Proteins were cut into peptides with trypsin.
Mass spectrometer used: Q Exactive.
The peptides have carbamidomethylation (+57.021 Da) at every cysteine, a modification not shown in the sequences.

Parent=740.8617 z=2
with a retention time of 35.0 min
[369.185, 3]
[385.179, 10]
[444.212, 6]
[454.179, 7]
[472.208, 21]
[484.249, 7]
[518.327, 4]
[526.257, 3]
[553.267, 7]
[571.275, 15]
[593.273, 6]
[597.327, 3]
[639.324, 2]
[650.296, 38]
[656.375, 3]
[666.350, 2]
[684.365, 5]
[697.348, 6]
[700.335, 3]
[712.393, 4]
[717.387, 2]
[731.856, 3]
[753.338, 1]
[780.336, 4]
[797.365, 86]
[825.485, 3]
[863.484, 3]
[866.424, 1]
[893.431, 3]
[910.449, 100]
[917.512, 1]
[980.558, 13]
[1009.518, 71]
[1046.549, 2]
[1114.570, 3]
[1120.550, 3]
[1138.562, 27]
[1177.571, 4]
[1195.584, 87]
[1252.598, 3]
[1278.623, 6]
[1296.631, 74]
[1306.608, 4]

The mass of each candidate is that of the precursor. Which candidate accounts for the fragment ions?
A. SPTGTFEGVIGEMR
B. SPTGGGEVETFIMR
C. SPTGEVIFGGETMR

Option C. b and y ion matches: 6 for A, 5 for B and 13 for C.

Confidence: confident
Peak assignments:
a5+: 444.212
b5+: 472.208
b6-H2O+: 553.267
b6+: 571.275
y5+: 593.273
int PTGEVI: 597.327
y6+: 650.296
b7-H2O+: 666.350
b7+: 684.365
y13++: 697.348
prec-H2O++: 731.856
y7-NH3+: 780.336
y7+: 797.365
y8-NH3+: 893.431
y8+: 910.449
y9+: 1009.518
y10-H2O+: 1120.550
y10+: 1138.562
y11-H2O+: 1177.571
y11+: 1195.584
y12-H2O+: 1278.623
y12+: 1296.631
b13+: 1306.608